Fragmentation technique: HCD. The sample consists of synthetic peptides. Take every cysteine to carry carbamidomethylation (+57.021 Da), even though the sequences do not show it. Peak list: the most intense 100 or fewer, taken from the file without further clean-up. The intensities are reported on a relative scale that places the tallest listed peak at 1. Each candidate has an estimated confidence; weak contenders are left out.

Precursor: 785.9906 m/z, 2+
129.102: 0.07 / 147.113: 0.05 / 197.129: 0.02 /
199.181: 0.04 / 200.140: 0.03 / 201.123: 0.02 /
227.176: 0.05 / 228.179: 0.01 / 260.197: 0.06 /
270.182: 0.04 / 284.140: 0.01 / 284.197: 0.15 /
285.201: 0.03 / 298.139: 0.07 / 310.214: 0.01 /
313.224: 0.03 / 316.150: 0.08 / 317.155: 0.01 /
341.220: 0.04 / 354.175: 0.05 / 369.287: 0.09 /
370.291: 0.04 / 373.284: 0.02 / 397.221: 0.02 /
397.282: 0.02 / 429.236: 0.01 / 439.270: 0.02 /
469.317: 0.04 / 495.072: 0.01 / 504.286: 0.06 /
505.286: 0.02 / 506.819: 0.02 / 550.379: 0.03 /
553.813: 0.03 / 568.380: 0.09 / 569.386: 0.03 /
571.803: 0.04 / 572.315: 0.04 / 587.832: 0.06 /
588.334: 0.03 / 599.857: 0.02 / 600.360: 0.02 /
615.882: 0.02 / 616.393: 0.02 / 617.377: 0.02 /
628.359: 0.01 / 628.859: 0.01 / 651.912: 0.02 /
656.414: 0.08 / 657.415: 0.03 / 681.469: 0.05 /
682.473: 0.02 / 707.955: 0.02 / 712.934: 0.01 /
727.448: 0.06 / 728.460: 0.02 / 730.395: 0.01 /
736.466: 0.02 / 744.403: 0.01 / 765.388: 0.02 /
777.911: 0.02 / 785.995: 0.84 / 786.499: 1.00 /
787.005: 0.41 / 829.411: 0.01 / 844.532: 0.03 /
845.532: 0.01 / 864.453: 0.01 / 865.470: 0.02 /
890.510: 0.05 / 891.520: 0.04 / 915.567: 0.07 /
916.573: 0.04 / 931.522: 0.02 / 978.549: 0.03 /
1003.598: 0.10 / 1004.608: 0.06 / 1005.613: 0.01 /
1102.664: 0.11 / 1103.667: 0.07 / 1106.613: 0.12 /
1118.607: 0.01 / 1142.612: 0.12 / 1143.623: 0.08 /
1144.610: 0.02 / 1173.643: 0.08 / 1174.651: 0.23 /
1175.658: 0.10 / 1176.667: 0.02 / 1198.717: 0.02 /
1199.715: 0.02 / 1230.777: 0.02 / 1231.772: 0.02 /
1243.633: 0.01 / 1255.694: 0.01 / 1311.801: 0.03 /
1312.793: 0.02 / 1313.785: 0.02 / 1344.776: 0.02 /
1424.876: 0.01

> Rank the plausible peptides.
1) VGLAKVLYAPWLLK (confidence 99%)

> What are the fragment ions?
786.499 prec^2+ 13C; 785.995 prec^2+; 787.005 prec^2+ 13C2; 1102.664 y9; 1003.598 y8; 568.380 b6; 656.414 y5; 915.567 b9; 129.102 a2; 1103.667 y9 13C; 1004.608 y8 13C; 260.197 y2; 727.448 y6; 681.469 b7; 890.510 y7; 147.113 y1; 341.220 b4; 469.317 b5; 891.520 y7 13C; 270.182 b3; 916.573 b9 13C; 844.532 b8; 569.386 b6 13C; 657.415 y5 13C; 1311.801 b12; 313.224 a4; 550.379 b6-18; 373.284 y3; 1198.717 b11; 1230.777 y10; 599.857 b11^2+; 1231.772 y10 13C; 1199.715 b11 13C; 506.819 b10^2+; 682.473 b7 13C; 736.466 y13^2+; 600.360 b11^2+ 13C; 615.882 y10^2+; 707.955 y12^2+; 712.934 b13^2+; 1005.613 y8 13C2; 1424.876 b13; 845.532 b8 13C

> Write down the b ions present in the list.
b3, b4, b5, b6, b7, b8, b9, b10, b11, b12 and b13.